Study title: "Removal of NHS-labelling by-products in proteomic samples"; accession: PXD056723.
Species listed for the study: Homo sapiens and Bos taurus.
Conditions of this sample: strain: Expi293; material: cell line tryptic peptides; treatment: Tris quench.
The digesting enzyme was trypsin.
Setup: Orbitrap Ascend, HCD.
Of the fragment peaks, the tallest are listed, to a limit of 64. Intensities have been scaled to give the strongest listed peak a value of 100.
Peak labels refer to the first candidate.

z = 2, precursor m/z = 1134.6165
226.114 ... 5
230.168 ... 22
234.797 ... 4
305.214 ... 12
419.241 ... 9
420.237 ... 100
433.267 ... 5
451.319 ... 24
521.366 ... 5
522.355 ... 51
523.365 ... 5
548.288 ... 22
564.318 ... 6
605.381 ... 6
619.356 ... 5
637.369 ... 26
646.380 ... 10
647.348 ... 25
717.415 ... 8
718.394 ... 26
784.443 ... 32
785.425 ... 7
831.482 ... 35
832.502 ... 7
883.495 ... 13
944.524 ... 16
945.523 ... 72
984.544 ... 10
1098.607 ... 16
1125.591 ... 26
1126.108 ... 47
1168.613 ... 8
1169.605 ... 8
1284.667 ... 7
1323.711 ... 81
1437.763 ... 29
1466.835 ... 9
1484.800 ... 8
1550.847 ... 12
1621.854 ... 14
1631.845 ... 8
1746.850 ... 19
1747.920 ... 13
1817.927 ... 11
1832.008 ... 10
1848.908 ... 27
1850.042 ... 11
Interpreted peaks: 451.319 y1, 522.355 y2, 637.369 y3, 784.443 y4, 984.544 y6, 1098.607 y7, 1323.711 y9, 1437.763 y10, 1550.847 y11, 1621.854 y12, 420.237 b1, 548.288 b2, 718.394 b4, 831.482 b5, 945.523 b6, 1284.667 b9, 1484.800 b11, 1631.845 b12, 1746.850 b13, 1817.927 b14, 1832.008 y14-17, 619.356 a3, 1125.591 p-18^2, 1126.108 p-17^2, 305.214 cleaved tag
Peptide: (+304.21)-N(+0.98)QVALNPQNTVFDAK(+304.21), 98%
Mass error: -9.8 ppm | Matched intensity: 76% | Backbone bonds with an ion: 12 of 14 | Precursor neutral mass: 2267.218 Da